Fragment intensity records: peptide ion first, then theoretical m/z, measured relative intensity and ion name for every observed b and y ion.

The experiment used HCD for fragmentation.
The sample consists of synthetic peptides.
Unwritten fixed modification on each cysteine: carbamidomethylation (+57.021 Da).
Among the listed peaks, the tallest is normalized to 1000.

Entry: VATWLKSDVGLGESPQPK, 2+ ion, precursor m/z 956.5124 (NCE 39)
147.113;275 (y1)
171.113;379 (b2)
244.166;1000 (y2)
272.160;316 (b3)
458.240;80 (b4)
469.277;274 (y4)
556.309;222 (y5)
742.373;178 (y7)
901.478;73 (b8)
912.479;149 (y9)
1011.547;80 (y10)
1213.606;151 (y12)
1341.701;88 (y13)

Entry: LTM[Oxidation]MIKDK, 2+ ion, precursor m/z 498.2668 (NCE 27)
147.113;356 (y1)
215.139;371 (b2)
262.140;206 (y2)
362.174;96 (b3)
390.235;192 (y3)
391.201;434 (y6^2)
441.725;1000 (y7^2)
493.215;96 (b4)
503.319;161 (y4)
606.299;39 (b5)
634.359;397 (y5)
781.395;689 (y6)
849.421;169 (b7)
882.442;284 (y7)

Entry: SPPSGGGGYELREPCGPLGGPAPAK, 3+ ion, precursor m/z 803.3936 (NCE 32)
147.113;101 (y1)
185.092;414 (b2)
218.150;52 (y2)
282.145;96 (b3)
315.203;497 (y3)
369.177;32 (b4)
386.240;14 (y4)
426.198;13 (b5)
483.220;16 (b6)
483.293;78 (y5)
540.314;59 (y6)
561.292;15 (y12^2)
597.336;102 (y7)
710.420;17 (y8)
760.406;85 (y15^2)
807.472;21 (y9)
824.927;18 (y16^2)
864.494;36 (y10)
906.459;47 (y17^2)
934.970;37 (y18^2)
963.481;46 (y19^2)
991.991;70 (y20^2)
1020.502;197 (y21^2)
1024.524;11 (y11)
1064.018;267 (y22^2)
1112.544;1000 (y23^2)
1121.577;107 (y12)
1250.620;27 (y13)
1406.721;12 (y14)
1519.805;23 (y15)